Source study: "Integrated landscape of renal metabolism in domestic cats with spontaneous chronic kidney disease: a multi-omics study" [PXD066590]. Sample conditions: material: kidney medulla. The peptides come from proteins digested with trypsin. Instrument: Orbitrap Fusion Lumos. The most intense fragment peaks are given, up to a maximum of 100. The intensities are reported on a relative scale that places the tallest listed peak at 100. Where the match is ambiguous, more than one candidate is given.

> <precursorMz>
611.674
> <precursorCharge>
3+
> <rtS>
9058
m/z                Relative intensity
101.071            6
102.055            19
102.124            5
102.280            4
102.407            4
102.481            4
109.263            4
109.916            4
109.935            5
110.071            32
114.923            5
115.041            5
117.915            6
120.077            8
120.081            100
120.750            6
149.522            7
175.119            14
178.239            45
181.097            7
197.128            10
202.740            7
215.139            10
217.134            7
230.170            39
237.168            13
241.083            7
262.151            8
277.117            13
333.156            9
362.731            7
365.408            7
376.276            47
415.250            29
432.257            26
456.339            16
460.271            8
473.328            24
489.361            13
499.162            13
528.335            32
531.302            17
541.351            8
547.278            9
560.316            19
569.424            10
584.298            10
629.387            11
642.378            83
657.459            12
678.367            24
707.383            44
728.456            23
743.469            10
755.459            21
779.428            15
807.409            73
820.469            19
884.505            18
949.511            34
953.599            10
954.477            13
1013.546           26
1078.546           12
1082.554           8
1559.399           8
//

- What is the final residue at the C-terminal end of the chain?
  R, that is, arginine.

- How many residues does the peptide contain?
  Its length is 14 residues.

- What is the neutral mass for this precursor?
  Neutral mass: 1832.000 Da; formula: (m/z − 1.00728) × 3.

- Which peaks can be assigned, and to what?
  175.119 = y1 +R, 262.151 = y2 +S, 432.257 = y4 +GI, 560.316 = y5 +Q, 707.383 = y6 +F, 820.469 = y7 +L, 949.511 = y8 +E, 1078.546 = y9 +E, 415.250 = b2 +(tmt)-NA, 528.335 = b3 +I, 642.378 = b4 +N, 755.459 = b5 +I, 884.505 = b6 +E, 1013.546 = b7 +E, 333.156 = internal-FQG, 101.071 = imm. Q, 102.055 = imm. E, 120.081 = imm. F, 230.170 = tag ion

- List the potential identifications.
  (tmt)-NAINIEELFQGISR
Confidence in the match: near certain, 99%

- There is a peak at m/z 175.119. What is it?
  The identity of the m/z 175.119 peak is y1: the last residue (R), charge 1+.

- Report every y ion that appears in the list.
  y1, y2, y4, y5, y6, y7, y8 and y9.